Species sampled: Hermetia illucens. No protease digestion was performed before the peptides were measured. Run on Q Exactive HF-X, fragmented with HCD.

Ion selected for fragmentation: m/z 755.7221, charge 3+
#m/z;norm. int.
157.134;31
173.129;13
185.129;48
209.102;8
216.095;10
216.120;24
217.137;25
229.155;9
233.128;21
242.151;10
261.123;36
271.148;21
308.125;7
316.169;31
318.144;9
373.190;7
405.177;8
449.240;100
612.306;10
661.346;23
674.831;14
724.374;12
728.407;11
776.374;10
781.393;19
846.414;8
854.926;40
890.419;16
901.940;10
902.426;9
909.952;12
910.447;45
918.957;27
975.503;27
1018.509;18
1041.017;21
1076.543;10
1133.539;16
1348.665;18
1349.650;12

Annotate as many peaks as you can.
{"y(5)": 661.346, "y(6)": 776.374, "y(7)": 890.419, "y(8)": 1018.509, "y(9)": 1133.539, "y(11)": 1348.665, "y(11)^2+": 674.831, "y(12)^2+": 724.374, "y(13)^2+": 781.393, "y(14)^2+": 854.926, "y(15)^2+": 918.957, "y(16)^2+": 975.503, "y(17)^2+": 1041.017, "y(18)^2+": 1076.543, "b(2)": 185.129, "b(3)": 316.169, "y(3)-NH3^2+": 209.102, "y(14)-NH3^2+": 846.414, "y(15)-H2O^2+": 909.952, "y(15)-NH3^2+": 910.447, "a(2)": 157.134, "internal IQ": 242.151, "internal MIQ": 373.190}

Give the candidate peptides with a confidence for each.
LAMIQFNVSKDKNDNLQRM
Conf.: high
Other contenders: none in contention

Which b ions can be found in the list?
b2 and b3.

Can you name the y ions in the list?
y5, y6, y7, y8, y9, y11, y12, y13, y14, y15, y16, y17 and y18.

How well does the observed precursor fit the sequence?
From the calculated m/z, 755.7208, an error of +1.7 ppm follows.

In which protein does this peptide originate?
omega-amidase (HERILL_LOCUS7309, A0A7R8UPA0), residues 7 to 25.